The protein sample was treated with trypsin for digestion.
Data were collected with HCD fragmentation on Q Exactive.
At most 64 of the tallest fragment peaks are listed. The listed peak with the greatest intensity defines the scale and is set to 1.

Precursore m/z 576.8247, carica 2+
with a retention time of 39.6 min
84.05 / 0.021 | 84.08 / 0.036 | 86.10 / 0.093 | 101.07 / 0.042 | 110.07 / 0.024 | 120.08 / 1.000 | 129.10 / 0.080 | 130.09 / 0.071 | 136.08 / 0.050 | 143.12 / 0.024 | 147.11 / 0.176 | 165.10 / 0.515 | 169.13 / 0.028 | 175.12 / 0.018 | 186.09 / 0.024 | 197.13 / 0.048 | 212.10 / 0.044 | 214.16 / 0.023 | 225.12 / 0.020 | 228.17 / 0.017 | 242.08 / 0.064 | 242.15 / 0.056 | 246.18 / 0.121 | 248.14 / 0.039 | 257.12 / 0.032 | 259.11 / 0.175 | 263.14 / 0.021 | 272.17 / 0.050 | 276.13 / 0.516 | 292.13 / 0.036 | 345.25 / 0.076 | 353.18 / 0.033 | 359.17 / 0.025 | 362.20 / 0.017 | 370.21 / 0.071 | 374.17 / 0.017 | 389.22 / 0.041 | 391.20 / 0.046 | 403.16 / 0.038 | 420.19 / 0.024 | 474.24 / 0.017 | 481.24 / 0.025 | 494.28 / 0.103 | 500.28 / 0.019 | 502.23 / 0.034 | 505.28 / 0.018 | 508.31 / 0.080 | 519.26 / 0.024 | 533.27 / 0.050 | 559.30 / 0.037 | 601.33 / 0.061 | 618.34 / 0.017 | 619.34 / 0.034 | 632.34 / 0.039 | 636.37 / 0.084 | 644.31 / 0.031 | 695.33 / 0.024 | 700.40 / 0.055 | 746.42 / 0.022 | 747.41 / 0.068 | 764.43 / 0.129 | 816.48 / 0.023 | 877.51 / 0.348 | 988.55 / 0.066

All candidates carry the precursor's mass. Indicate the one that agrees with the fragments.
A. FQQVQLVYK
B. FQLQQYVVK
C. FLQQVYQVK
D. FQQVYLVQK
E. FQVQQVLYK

B. The b and y ions that match come to 3 for A, 9 for B, 5 for C, 3 for D and 3 for E.

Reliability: 99%
Peak assignments: [(84.05, "Q-NH3 immonium"), (84.08, "K-NH3 immonium"), (86.10, "L/I immonium"), (101.07, "Q immonium"), (120.08, "F immonium"), (129.10, "y1-H2O"), (130.09, "y1-NH3"), (136.08, "Y immonium"), (147.11, "y1"), (214.16, "internal-QL-CO"), (228.17, "y2-H2O"), (242.15, "internal-QL"), (246.18, "y2"), (248.14, "a2"), (257.12, "internal-QQ"), (259.11, "b2-NH3"), (263.14, "internal-YV"), (276.13, "b2"), (292.13, "internal-QY"), (345.25, "y3"), (370.21, "internal-QLQ"), (389.22, "b3"), (391.20, "internal-QYV"), (420.19, "internal-QQY"), (508.31, "y4"), (519.26, "internal-QQYV"), (533.27, "internal-LQQY"), (619.34, "y5-NH3"), (636.37, "y5"), (747.41, "y6-NH3"), (764.43, "y6"), (877.51, "y7"), (988.55, "y8-NH3")]